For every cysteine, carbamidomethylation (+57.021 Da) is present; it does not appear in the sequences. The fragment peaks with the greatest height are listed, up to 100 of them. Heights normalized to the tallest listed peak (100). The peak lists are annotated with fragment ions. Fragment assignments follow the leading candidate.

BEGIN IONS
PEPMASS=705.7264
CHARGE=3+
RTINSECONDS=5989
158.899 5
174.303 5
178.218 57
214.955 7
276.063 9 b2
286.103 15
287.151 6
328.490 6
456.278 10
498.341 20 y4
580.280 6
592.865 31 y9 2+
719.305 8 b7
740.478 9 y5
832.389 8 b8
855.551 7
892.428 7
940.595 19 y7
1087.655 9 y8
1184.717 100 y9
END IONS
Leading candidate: DCTSALALVPFSIK[GG]PLLR
ID confidence: 90%
PTMs: a diglycine remnant of ubiquitin on K14
Monoisotopic mass: 2114.1558 Da
Precursor mass error: +0.7 ppm
Explained intensity: 62%
Backbone bonds with an ion: 8 of 17
Protein: Mitochondrial import receptor subunit TOM34 (TOMM34, Q15785)
Protein's organism: Homo sapiens
Neutral mass: 2114.157 Da

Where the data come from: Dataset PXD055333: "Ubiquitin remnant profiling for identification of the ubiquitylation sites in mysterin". The sample was sourced from Homo sapiens. Sample details: strain: HEK293T; material: cells; genotype: mysterin RING finger mutant (H4014N) overexpression; extract: K-ε-GG ubiquitin remnant peptide enrichment. The enzyme used for digestion was trypsin. These are HCD spectra acquired on Orbitrap Fusion Lumos.